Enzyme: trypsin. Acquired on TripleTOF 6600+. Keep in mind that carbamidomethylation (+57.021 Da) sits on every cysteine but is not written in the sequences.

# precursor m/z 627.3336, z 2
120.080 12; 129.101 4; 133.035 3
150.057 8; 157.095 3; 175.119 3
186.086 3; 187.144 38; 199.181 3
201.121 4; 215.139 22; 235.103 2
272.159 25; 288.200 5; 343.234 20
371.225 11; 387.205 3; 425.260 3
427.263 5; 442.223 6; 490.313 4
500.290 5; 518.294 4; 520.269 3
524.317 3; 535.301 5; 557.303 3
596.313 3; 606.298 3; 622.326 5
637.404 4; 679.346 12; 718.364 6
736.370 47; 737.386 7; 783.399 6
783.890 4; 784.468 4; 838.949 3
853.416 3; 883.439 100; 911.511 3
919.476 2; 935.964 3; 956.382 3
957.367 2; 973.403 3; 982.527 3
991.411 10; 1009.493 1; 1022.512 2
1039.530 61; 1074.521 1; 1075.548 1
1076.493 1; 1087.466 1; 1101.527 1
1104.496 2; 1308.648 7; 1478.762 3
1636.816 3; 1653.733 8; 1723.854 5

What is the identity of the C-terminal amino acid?
R, arginine.

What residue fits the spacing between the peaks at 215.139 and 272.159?
Spacing 57.020 -> glycine (G), residue mass 57.021.

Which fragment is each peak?
y1 175.119; y5 535.301; y6 622.326; y7 679.346; y8 736.370; y9 883.439; y9++ 442.223; y10 982.527; y11 1039.530; y11++ 520.269; b2 215.139; b3 272.159; b4 371.225; b5 518.294; b11 1022.512; y8-H2O 718.364; b5-H2O 500.290; b6-H2O 557.303; a2 187.144; a4 343.234; int. GV-CO 129.101; int. GV 157.095; imm F 120.080

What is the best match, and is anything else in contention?
TIGVFGGSGFVGR
Probability: 99%

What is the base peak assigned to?
m/z 883.439: y9, the last 9 residues (FGGSGFVGR), charge 1+.

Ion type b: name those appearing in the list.
b2, b3, b4, b5 and b11.

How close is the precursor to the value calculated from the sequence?
Calculated m/z 627.3355 implies an error of -3.0 ppm.

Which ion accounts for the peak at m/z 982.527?
The peak at m/z 982.527 is the ion y10, which here means the last 10 residues (VFGGSGFVGR), charge 1+.